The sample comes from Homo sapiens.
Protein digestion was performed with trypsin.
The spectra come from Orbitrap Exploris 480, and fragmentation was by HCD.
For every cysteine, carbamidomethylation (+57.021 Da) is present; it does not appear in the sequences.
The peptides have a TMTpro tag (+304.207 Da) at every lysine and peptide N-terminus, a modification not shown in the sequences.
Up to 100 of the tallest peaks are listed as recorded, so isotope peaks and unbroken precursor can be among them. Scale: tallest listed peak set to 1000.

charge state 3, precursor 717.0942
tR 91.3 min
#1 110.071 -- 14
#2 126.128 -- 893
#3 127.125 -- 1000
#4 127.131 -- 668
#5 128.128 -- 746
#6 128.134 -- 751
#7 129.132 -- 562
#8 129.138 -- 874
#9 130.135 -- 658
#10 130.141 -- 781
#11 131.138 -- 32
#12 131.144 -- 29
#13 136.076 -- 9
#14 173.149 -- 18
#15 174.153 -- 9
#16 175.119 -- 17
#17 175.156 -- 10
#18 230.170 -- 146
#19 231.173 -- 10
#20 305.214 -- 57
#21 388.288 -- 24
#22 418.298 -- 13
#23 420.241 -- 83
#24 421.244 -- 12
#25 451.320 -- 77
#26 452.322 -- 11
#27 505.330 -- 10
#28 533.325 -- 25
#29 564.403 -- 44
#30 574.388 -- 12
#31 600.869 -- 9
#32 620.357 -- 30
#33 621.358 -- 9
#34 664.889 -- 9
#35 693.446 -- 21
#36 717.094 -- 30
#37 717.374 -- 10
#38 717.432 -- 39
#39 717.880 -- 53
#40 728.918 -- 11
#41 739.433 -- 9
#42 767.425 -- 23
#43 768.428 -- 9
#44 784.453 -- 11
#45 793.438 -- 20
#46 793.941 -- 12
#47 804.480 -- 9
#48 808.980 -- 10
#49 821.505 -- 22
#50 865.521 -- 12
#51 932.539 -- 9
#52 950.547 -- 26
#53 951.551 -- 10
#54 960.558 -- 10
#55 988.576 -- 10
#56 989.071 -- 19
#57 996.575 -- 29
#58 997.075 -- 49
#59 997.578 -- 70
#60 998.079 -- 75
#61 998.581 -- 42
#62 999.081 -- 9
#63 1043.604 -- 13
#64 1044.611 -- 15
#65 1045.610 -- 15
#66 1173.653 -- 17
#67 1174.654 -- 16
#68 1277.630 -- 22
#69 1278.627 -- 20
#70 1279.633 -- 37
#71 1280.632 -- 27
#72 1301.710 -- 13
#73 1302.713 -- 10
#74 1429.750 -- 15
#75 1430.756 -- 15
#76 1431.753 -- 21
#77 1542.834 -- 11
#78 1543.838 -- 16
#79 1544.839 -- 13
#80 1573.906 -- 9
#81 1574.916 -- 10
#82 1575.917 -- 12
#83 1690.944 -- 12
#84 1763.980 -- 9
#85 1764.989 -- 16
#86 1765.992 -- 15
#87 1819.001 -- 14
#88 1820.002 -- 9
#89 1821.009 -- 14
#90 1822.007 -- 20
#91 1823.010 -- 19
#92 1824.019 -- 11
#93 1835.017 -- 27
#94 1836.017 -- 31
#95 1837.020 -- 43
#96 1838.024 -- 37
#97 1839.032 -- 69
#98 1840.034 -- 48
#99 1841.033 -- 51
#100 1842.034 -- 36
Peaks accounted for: 451.320 is y1 +K, 564.403 is y2 +L, 693.446 is y3 +E, 821.505 is y4 +Q, 950.547 is y5 +E, 808.980 is y8++ +SFK, 865.521 is y9++ +L, 420.241 is b1 +D, 533.325 is b2 +L, 620.357 is b3 +S, 767.425 is b4 +F, 664.889 is b6++ +KE, 728.918 is b7++ +Q, 793.438 is b8++ +E, 804.480 is y4-NH3, 932.539 is y5-H2O, 505.330 is a2, 739.433 is a4, 717.094 is prec+++, 305.214 is cleaved tag, 126.128 is tag reporter, 127.125 is tag reporter, 127.131 is tag reporter, 128.128 is tag reporter, 128.134 is tag reporter, 129.132 is tag reporter, 129.138 is tag reporter, 130.135 is tag reporter, 130.141 is tag reporter, 131.138 is tag reporter, 131.144 is tag reporter, 421.244 is b1 isotope, 452.322 is y1 isotope, 621.358 is b3 isotope, 717.432 is prec+++ isotope, 768.428 is b4 isotope, 793.941 is b8++ isotope, 951.551 is y5 isotope
Peptide: DLSFKEQELK - 0.99
Formula: C79[13C]21H164N16[15N]6O28
Mass error: -0.2 ppm
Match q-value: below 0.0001
Source protein: Mitogen-activated protein kinase kinase kinase 20 (MAP3K20, Q9NYL2)
Taxon: Homo sapiens
Measured neutral mass: 2148.261 Da
Stretches of unproven order: none